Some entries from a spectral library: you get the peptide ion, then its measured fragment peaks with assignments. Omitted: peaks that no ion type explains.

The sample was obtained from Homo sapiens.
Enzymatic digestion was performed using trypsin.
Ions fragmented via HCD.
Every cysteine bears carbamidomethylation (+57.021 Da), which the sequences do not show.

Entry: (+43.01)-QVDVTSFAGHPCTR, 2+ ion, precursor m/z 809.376
101.07=12 immonium Q
110.07=12 immonium H
120.08=20 immonium F
129.07=8 internal-AG
144.08=21 a_1
172.07=100 b_1
175.12=18 y_1
183.11=7 internal-VT-18
187.11=5 internal-VD-28
201.12=8 internal-VT
215.10=5 internal-VD
254.11=7 b_2-17
271.14=21 b_2
276.16=5 y_2
316.15=5 internal-DVT
369.14=25 b_3-17
386.17=55 b_3
457.24=5 a_4
485.24=28 b_4
516.23=5 y_4-17
516.74=6 y_9^2
533.25=92 y_4
567.26=15 y_10^2
586.28=11 b_5
616.79=9 y_11^2
655.31=7 b_6-18
670.31=14 y_5
723.84=14 y_13^2
727.33=42 y_6
798.37=40 y_7
800.86=11 precursor-17^2
945.44=29 y_8
1032.47=42 y_9
1057.51=5 a_10
1068.48=4 b_10-17
1085.50=7 b_10
1116.49=5 y_10-17
1133.52=66 y_10
1232.59=15 y_11
1347.61=22 y_12
1446.68=8 y_13
Probability: 0.99

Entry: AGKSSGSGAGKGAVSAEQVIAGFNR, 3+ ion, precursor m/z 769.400
101.07=10 a_2
102.06=3 immonium E
120.08=4 b_3-18^2
129.07=4 b_2
159.08=8 internal-SA
175.12=8 y_1
186.12=23 internal-GK
205.10=3 internal-GF
228.13=3 internal-QV
257.16=21 b_3
258.11=4 internal-EQ
289.16=4 y_2
329.15=3 internal-AEQ
344.19=20 b_4
431.23=4 b_5
493.25=45 y_4
508.76=16 b_13^2
558.30=19 b_14^2
564.29=80 y_5
575.28=4 b_7
601.81=8 b_15^2
632.30=8 b_8
637.33=16 b_16^2
677.37=100 y_6
692.85=3 b_17-18^2
701.85=23 b_17^2
703.34=11 b_9
726.71=3 y_23^3
756.87=4 b_18-18^2
760.36=4 b_10
763.40=11 precursor-18^3
763.73=20 precursor-17^3
765.88=41 b_18^2
776.44=45 y_7
802.43=3 y_16^2
806.41=8 b_19-18^2
815.42=33 b_19^2
857.95=3 y_18-17^2
863.44=4 b_20-17^2
871.96=14 b_20^2
887.47=3 y_8-17
888.46=4 b_11
898.46=3 b_21-18^2
904.50=29 y_8
907.47=5 b_21^2
938.49=13 y_20^2
982.00=19 y_21^2
1016.51=11 b_13
1025.52=31 y_22^2
1033.54=24 y_9
1104.58=17 y_10
1115.58=9 b_14
1191.61=31 y_11
1273.66=4 b_16
Probability: 0.99

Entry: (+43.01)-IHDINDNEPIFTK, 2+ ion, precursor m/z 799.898
110.07=100 immonium H
120.08=42 immonium F
129.10=46 a_1
130.09=22 y_1-17
147.11=46 y_1
157.10=9 b_1
183.15=18 internal-PI-28
211.14=11 internal-PI
228.13=15 internal-IN
230.15=10 y_2-18
248.16=50 y_2
253.09=44 internal-HD
294.16=49 b_2
358.21=12 internal-PIF
366.18=44 internal-HDI
395.23=59 y_3
409.18=65 b_3
459.26=6 internal-PIFT
494.27=9 a_4
497.71=7 b_8^2
522.27=20 b_4
587.36=5 y_5-18
605.37=66 y_5
636.31=9 b_5
712.85=9 y_12-18^2
713.33=13 y_12-17^2
721.85=87 y_12^2
751.33=7 b_6
791.38=15 precursor-17^2
963.48=14 y_8
977.39=13 b_8-17
994.42=34 b_8
1077.52=44 y_9
1190.60=29 y_10
1204.56=9 b_10
1288.62=7 y_11-17
1305.63=58 y_11
Probability: 0.99